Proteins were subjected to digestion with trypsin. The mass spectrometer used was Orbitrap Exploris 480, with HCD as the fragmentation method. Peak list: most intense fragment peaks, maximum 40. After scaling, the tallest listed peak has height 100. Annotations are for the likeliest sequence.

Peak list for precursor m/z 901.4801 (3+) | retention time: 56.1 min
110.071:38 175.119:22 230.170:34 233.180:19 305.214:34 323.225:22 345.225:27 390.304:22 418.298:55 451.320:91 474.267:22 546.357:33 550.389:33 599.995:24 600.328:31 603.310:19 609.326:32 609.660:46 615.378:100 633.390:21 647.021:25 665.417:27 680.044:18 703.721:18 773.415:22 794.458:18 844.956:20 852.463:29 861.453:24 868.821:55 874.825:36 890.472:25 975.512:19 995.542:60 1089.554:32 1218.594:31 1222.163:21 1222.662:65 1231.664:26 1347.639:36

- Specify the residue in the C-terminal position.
  Arginine (R).

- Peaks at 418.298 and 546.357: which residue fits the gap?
  The residue mass of glutamine (Q) is 128.059, which matches the gap of 128.059.

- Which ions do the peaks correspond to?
  175.12 -> y1+; 345.23 -> y3+; 474.27 -> y4+; 603.31 -> y5+; 773.42 -> y7+; 975.51 -> y9+; 1089.55 -> y10+; 1218.59 -> y11+; 1347.64 -> y12+; 890.47 -> y13++; 995.54 -> y15++; 418.30 -> b1+; 546.36 -> b2+; 615.38 -> b3-H3PO4+; 390.30 -> a1+; 868.82 -> precursor-H3PO4+++; 305.21 -> cleaved tag

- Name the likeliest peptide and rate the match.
  [+304.2071]-LQS[+79.9663]PIK[+304.2071]EENTTAVEEIGR
Est. probability: 99%

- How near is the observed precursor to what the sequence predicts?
  The mass error is 0.0 ppm, as the calculated m/z is 901.4801.

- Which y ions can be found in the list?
  y1, y3, y4, y5, y7, y9, y10, y11, y12, y13 and y15.

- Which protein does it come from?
  MAP3K12-binding inhibitory protein 1 (MBIP, Q9NS73), residues 89 to 106.